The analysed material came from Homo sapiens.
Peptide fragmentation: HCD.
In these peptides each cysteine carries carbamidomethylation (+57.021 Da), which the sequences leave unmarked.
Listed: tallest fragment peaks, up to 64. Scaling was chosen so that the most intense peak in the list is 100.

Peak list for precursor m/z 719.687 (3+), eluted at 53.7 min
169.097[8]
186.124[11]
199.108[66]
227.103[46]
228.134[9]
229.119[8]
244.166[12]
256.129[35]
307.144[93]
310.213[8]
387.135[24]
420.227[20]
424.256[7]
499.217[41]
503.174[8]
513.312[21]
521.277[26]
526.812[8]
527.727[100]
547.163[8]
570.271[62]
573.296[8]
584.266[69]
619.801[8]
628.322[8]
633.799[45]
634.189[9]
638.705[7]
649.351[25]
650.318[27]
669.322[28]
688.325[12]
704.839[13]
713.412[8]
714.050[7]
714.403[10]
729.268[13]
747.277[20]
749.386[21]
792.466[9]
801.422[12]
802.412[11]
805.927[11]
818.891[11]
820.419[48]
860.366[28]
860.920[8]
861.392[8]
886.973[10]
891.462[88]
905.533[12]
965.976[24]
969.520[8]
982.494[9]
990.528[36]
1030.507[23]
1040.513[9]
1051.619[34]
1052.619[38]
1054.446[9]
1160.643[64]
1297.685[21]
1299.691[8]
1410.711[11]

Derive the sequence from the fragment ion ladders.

The precursor at m/z 719.687 with charge 3+ has a neutral mass of 2156.039 Da.

In the y series, reading runs from the C-terminus and begins at water plus a proton (19.018):
y2 307.144: +288.126 = a gap that fits C(+57.02) + K (order open)
y3 420.227: +113.083 = L/I
y4 521.277: +101.050 = T
y5 650.318: +129.041 = E
y6 749.386: +99.068 = V
y7 820.419: +71.033 = A
y8 891.462: +71.043 = A
y9 990.528: +99.066 = V
y11 1160.643: +170.115 = a gap that fits A + V, or G + L/I (order open)
y12 1297.685: +137.042 = H
From the last y ion up to MH+: 859.36 = an open gap

b series read N-terminus first; origin at a proton (1.007):
b2 227.103: +226.096 = a gap that fits E + P (order open)
b3 387.135: +160.032 = C(+57.02)
b4 547.163: +160.028 = C(+57.02)
b5 634.189: +87.026 = S
b6 747.277: +113.088 = L/I
b7 860.366: +113.089 = L/I
b9 1054.446: +194.080 = a gap that fits G + H (order open)

Across the two ladders, b 1054.446 to the complement of y 1160.643: 57.04 = G
Across the two ladders, b 1054.446 to the complement of y 990.528: 113.08 = L/I

Putting the steps together: <226.096>CCSLLHGLVAAVETL<288.126>. This is not a full sequence. L stands for leucine or isoleucine, which have the same mass.

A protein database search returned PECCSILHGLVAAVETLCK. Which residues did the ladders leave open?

226.096 = PE (calculated 226.095)
288.126 = C[Carbamidomethyl]K (calculated 288.126)
The peptide's calculated mass is 2156.043 Da.

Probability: 0.99
Assignments: 307.144 y_2, 420.227 y_3, 521.277 y_4, 650.318 y_5, 749.386 y_6, 820.419 y_7, 891.462 y_8, 990.528 y_9, 1160.643 y_11, 1297.685 y_12, 649.351 y_12++, 965.976 y_17++, 1030.507 y_18++, 227.103 b_2, 387.135 b_3, 547.163 b_4, 634.189 b_5, 747.277 b_6, 860.366 b_7, 499.217 b_8++, 1054.446 b_9, 527.727 b_9++, 584.266 b_10++, 633.799 b_11++, 669.322 b_12++, 704.839 b_13++, 818.891 b_15++, 802.412 y_7-H2O, 729.268 b_6-H2O, 199.108 a_2, 229.119 VE internal